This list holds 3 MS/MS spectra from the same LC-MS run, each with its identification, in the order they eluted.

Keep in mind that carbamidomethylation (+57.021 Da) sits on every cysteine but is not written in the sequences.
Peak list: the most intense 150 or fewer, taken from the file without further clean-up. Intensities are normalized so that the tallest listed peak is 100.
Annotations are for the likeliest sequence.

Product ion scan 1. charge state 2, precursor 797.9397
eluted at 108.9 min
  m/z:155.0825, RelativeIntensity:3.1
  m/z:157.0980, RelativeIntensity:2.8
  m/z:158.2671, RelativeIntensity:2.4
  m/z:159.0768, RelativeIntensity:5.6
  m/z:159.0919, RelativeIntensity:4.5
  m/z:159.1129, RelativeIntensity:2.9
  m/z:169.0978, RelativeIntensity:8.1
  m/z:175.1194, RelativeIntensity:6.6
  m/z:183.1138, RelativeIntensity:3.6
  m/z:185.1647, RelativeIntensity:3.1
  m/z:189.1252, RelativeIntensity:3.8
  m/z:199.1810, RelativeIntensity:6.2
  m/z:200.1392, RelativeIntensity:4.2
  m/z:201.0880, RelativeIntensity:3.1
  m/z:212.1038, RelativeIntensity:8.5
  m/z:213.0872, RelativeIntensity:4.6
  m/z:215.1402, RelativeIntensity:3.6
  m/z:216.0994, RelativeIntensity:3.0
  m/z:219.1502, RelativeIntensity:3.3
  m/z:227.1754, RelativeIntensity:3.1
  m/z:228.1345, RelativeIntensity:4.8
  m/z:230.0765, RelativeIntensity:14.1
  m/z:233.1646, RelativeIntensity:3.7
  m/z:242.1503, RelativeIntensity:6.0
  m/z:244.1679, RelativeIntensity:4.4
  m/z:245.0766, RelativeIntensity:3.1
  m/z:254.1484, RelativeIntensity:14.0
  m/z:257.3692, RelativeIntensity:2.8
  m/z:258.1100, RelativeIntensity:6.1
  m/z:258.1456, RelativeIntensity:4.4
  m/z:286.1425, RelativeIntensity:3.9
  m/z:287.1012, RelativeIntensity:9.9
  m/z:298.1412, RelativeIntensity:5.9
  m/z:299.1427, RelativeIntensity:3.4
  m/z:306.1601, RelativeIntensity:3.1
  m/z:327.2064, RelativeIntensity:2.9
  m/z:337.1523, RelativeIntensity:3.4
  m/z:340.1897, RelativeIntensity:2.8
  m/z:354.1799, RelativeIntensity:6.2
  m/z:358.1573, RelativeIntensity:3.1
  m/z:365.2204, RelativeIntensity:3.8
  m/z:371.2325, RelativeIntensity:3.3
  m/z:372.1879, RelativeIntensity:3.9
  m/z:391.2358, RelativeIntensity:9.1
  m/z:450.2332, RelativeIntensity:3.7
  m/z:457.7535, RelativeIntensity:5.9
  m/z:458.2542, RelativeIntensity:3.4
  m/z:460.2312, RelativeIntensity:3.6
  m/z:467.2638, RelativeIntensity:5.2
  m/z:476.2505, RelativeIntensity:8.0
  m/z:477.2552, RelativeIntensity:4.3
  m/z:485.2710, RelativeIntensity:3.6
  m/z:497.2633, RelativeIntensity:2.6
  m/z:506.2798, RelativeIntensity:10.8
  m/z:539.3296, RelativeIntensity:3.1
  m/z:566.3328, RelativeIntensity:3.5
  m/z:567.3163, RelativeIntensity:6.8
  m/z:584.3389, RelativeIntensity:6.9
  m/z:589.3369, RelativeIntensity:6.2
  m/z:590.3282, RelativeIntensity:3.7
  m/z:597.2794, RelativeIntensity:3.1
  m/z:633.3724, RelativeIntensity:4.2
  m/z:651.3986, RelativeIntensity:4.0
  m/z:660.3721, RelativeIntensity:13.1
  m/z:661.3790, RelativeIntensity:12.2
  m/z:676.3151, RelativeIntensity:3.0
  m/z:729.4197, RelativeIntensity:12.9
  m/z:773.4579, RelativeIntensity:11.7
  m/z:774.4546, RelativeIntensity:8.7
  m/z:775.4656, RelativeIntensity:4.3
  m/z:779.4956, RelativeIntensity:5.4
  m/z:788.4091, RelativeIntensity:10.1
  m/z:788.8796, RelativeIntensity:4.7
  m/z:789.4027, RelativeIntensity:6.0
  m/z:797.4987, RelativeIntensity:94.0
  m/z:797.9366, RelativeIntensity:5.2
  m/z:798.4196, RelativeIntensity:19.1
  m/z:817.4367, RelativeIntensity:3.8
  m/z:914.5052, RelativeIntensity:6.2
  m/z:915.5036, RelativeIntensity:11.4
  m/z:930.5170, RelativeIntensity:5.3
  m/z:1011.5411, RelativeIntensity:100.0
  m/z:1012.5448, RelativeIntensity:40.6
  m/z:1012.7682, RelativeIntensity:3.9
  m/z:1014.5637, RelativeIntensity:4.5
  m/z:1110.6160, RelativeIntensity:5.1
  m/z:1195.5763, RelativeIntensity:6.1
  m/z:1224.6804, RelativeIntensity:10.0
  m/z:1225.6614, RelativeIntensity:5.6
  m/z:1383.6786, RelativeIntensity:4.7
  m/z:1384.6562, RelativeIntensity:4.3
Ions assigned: [(175.1194, "y1 +R"), (460.2312, "y4 +GMP"), (817.4367, "y7 +PFL"), (914.5052, "y8 +P"), (457.7535, "y8 2+"), (1011.5411, "y9 +P"), (506.2798, "y9 2+"), (1110.6160, "y10 +V"), (1224.6804, "y11 +N"), (159.0768, "b2 +GT"), (371.2325, "b4 +LV"), (485.2710, "b5 +N"), (584.3389, "b6 +V"), (254.1484, "b3-H2O"), (467.2638, "b5-H2O"), (566.3328, "b6-H2O"), (567.3163, "b6-NH3"), (244.1679, "a3"), (327.2064, "LVN internal"), (391.2358, "VPPP internal"), (458.2542, "y8 2+ M+1"), (1012.5448, "y9 M+1")]
Peptide candidates:
- GTLVNVPPPFLGMPR: 0.99
Error: -3.3 ppm

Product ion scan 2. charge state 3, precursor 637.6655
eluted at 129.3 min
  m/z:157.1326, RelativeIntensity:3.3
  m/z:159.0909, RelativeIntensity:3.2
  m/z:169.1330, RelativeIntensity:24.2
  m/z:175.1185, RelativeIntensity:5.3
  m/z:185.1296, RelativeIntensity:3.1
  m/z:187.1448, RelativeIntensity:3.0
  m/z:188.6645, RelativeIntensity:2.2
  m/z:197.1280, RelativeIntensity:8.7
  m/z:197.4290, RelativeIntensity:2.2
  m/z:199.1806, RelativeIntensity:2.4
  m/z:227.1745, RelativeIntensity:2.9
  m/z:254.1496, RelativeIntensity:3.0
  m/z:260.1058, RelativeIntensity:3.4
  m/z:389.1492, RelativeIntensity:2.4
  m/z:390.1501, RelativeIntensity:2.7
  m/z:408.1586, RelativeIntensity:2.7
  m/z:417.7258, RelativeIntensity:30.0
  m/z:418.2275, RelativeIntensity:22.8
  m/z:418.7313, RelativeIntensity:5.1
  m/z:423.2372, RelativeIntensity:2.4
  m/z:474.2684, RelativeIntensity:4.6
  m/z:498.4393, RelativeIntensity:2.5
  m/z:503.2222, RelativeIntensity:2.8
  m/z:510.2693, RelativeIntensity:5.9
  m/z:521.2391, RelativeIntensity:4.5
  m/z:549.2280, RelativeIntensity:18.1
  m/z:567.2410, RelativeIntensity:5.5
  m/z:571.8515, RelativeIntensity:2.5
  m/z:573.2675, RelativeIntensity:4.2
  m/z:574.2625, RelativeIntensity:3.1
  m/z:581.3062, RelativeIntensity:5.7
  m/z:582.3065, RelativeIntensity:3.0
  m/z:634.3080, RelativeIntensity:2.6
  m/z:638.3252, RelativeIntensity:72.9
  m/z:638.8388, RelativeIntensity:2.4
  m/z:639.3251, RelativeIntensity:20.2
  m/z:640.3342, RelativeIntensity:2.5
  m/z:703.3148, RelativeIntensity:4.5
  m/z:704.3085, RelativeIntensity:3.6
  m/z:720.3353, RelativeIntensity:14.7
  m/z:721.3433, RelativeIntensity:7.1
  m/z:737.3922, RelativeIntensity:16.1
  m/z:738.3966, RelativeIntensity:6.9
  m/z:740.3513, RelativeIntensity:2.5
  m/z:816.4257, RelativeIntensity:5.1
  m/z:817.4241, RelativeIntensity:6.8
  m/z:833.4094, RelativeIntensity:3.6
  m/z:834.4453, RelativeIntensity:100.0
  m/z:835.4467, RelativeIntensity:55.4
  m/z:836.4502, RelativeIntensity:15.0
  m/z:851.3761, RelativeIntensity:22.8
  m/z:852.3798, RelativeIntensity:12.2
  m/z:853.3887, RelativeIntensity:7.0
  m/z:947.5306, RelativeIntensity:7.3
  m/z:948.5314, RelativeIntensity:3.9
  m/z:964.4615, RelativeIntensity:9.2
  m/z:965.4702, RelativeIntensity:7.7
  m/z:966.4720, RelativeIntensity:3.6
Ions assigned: [(175.1185, "y1 +R"), (423.2372, "y3 +TF"), (510.2693, "y4 +S"), (581.3062, "y5 +A"), (737.3922, "y7 +VG"), (834.4453, "y8 +P"), (417.7258, "y8 2+"), (947.5306, "y9 +L"), (474.2684, "y9 2+"), (185.1296, "b2 +LA"), (573.2675, "b5 +MQE"), (720.3353, "b6 +F"), (851.3761, "b7 +M"), (964.4615, "b8 +I"), (817.4241, "y8-NH3"), (703.3148, "b6-NH3"), (157.1326, "a2"), (169.1330, "PV-CO internal"), (197.1280, "PV internal"), (199.1806, "IL-CO internal"), (227.1745, "IL internal"), (254.1496, "PVG internal"), (260.1058, "MQ internal"), (389.1492, "MQE internal"), (390.1501, "EFM-H2O internal"), (408.1586, "EFM internal"), (521.2391, "EFMI internal"), (418.2275, "y8 2+ M+1"), (418.7313, "y8 2+ M+2"), (582.3065, "y5 M+1"), (721.3433, "b6 M+1"), (738.3966, "y7 M+1"), (835.4467, "y8 M+1"), (836.4502, "y8 M+2"), (852.3798, "b7 M+1"), (853.3887, "b7 M+2"), (948.5314, "y9 M+1"), (965.4702, "b8 M+1"), (966.4720, "b8 M+2")]
Peptide candidates:
- LAMQEFMILPVGASTFR: 0.99
Error: -2.5 ppm

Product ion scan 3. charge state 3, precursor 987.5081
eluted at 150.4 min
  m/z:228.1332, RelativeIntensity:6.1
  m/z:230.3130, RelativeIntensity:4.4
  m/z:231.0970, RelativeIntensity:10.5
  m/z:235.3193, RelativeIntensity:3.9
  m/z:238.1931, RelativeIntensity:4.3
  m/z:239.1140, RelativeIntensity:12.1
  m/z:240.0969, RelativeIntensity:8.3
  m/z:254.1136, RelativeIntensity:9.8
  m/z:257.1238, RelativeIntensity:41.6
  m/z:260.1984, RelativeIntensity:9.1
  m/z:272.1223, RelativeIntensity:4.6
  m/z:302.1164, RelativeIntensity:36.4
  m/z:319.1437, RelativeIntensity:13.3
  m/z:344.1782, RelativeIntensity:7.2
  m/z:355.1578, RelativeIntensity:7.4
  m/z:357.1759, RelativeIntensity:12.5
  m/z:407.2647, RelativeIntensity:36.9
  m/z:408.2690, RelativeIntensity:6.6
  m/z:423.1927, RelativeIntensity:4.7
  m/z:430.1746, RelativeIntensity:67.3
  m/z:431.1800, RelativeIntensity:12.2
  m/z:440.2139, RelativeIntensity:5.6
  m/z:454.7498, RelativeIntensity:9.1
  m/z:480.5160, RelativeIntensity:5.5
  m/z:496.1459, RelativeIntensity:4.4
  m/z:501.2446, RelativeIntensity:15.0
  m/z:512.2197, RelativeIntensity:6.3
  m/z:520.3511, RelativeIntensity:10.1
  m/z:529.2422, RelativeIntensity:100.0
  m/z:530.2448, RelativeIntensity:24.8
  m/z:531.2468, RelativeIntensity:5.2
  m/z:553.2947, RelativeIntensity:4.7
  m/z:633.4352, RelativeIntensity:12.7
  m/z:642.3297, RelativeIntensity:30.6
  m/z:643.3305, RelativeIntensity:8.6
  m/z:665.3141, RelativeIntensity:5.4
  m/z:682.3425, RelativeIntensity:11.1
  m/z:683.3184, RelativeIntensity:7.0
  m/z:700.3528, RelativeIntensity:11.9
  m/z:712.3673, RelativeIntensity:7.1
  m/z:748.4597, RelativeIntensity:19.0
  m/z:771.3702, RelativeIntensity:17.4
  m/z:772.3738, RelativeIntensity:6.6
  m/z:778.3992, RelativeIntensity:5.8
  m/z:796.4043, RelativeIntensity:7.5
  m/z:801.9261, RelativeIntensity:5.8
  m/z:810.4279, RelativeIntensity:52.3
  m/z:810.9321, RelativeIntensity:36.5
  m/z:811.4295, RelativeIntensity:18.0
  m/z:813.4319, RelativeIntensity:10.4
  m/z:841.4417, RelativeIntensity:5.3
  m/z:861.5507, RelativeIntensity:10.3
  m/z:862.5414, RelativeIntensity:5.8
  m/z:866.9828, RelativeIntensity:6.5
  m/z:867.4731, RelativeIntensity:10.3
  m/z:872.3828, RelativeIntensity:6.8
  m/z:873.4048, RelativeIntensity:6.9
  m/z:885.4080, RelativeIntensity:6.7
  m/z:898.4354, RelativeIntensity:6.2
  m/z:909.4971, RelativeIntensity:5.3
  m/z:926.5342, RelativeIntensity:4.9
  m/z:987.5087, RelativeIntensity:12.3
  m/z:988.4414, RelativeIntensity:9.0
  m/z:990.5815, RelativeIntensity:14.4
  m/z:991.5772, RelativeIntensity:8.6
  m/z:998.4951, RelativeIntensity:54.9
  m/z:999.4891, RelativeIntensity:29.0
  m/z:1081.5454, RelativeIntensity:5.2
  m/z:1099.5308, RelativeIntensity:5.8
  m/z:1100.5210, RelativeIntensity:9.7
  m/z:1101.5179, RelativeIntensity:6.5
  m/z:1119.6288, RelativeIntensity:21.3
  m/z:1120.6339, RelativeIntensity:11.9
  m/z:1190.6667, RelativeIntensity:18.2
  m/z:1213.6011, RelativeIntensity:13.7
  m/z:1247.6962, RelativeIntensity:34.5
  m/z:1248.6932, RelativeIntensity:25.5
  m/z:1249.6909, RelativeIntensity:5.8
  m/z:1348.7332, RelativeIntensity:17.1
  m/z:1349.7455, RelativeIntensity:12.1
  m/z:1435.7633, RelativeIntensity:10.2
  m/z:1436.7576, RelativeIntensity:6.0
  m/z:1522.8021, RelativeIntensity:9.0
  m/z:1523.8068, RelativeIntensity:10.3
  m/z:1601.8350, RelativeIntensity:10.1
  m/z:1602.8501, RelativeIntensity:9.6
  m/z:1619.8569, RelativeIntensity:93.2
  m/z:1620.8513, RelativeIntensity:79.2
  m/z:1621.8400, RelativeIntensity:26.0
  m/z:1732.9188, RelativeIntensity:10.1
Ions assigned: [(260.1984, "y2 +LK"), (407.2647, "y3 +F"), (520.3511, "y4 +I"), (633.4352, "y5 +L"), (748.4597, "y6 +D"), (861.5507, "y7 +I"), (990.5815, "y8 +E"), (1119.6288, "y9 +E"), (1190.6667, "y10 +A"), (1247.6962, "y11 +G"), (1348.7332, "y12 +T"), (1435.7633, "y13 +S"), (1522.8021, "y14 +S"), (1619.8569, "y15 +P"), (810.4279, "y15 2+"), (1732.9188, "y16 +L"), (866.9828, "y16 2+"), (302.1164, "b2 +[+42.0106]-MQ"), (430.1746, "b3 +Q"), (529.2422, "b4 +V"), (642.3297, "b5 +L"), (771.3702, "b6 +E"), (885.4080, "b7 +N"), (998.4951, "b8 +L"), (1099.5308, "b9 +T"), (1601.8350, "y15-H2O"), (801.9261, "y15-NH3 2+"), (512.2197, "b4-NH3"), (1081.5454, "b9-H2O"), (501.2446, "a4"), (987.5087, "p 3+"), (228.1332, "QV internal"), (231.0970, "TE internal"), (254.1136, "PSS-H2O internal"), (257.1238, "QQ internal"), (272.1223, "PSS internal"), (357.1759, "LEN internal"), (408.2690, "y3 M+1"), (431.1800, "b3 M+1"), (530.2448, "b4 M+1"), (531.2468, "b4 M+2"), (643.3305, "b5 M+1"), (772.3738, "b6 M+1"), (810.9321, "y15 2+ M+1"), (811.4295, "y15 2+ M+2"), (991.5772, "y8 M+1"), (1120.6339, "y9 M+1"), (1248.6932, "y11 M+1"), (1249.6909, "y11 M+2"), (1349.7455, "y12 M+1"), (1436.7576, "y13 M+1"), (1523.8068, "y14 M+1"), (1602.8501, "y15-H2O M+1"), (1620.8513, "y15 M+1")]
Peptide candidates:
- [+42.0106]-MQQVLENLTELPSSTGAEEIDLIFLK: 0.99
Error: -2.5 ppm

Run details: Species of origin: Cricetulus griseus. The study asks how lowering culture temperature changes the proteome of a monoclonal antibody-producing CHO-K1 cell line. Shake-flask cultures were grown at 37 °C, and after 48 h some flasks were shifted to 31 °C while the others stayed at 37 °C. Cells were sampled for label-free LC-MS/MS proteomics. Recorded for this sample: strain: CHO-K1 (monoclonal antibody producing); material: cells; medium: SFM-II; treatment: temperature shift to 31 °C. Protein digestion was performed with trypsin. The mass spectrometer used was Orbitrap Eclipse, with HCD as the fragmentation method.